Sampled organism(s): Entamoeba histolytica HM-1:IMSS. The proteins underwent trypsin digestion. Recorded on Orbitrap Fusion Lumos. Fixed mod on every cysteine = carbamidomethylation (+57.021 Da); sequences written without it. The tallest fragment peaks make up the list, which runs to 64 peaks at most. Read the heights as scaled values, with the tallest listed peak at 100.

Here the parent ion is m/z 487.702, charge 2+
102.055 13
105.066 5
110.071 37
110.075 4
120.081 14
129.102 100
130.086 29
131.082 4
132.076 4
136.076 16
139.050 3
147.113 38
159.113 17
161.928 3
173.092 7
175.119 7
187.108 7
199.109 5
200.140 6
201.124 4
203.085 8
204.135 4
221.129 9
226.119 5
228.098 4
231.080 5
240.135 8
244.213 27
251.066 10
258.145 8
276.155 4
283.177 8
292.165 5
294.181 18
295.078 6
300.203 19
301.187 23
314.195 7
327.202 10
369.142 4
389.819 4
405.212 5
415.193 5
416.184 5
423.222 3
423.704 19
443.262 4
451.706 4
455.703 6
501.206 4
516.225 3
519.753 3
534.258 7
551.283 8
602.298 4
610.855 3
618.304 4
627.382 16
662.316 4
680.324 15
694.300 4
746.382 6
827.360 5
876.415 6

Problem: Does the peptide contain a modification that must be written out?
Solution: Yes, oxidation on M1 and oxidation on M2.

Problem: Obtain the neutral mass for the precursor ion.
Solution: Computed: 973.389 Da. Method: (m/z − 1.00728) × 2.

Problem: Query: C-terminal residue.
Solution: Lysine, i.e. K.

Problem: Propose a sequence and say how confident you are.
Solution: M(ox)M(ox)EQEFK
Match confidence: firm

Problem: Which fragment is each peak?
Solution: Imm-E 102.055, Imm-F 120.081, y_1-H2O 129.102, y_1-NH3 130.086, y_1 147.113, b_2-CH4SO 231.080, y_2 294.181, b_2 295.078, y_3-H2O 405.212, y_3 423.222, prec-CH4SO(2+) 455.703, y_4-NH3 534.258, y_4 551.283, y_5-H2O 662.316, y_5 680.324, y_6 827.360